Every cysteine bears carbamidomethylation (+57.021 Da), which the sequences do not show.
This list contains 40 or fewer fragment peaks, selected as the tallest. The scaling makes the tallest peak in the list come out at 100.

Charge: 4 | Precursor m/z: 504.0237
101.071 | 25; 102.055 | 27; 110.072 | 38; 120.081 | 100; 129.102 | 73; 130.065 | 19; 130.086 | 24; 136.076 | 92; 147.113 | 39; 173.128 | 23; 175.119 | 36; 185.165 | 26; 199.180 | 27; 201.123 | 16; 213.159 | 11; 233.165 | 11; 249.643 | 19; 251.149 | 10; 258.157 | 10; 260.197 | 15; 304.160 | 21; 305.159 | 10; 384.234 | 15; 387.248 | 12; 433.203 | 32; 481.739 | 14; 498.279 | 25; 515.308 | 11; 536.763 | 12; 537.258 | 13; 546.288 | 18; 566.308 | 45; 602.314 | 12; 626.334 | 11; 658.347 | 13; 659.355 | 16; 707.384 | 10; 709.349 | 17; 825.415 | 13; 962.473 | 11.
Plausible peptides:
1. VRGGQQALLQHWSEYIK (0.90)
Molecular formula: C91H141N27O25 | Monoisotopic mass: 2012.0592 Da | Cleavages seen: 7 of 16 | Source protein: Cullin-4A (CUL4A, Q13619) | Location: 329-345 | Precursor neutral mass: 2012.066 Da | Order taken from the database: V1-Q5, A7-L8, L9-Q10, W12-Y15
Assignments: 101.071 = immonium Q, 102.055 = immonium E, 110.072 = immonium H, 120.081 = b(2)-NH3 2+, 129.102 = y(1)-H2O, 130.086 = y(1)-NH3, 136.076 = immonium Y, 147.113 = y(1), 249.643 = b(5) 2+, 260.197 = y(2), 305.159 = b(6)-NH3 2+, 481.739 = y(7) 2+, 498.279 = b(5), 536.763 = y(8)-H2O 2+, 537.258 = y(8)-NH3 2+, 602.314 = y(9) 2+, 626.334 = b(6), 825.415 = y(6), 962.473 = y(7)

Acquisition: Source organism: Homo sapiens. The protein sample was treated with trypsin for digestion. Fragmentation technique: HCD.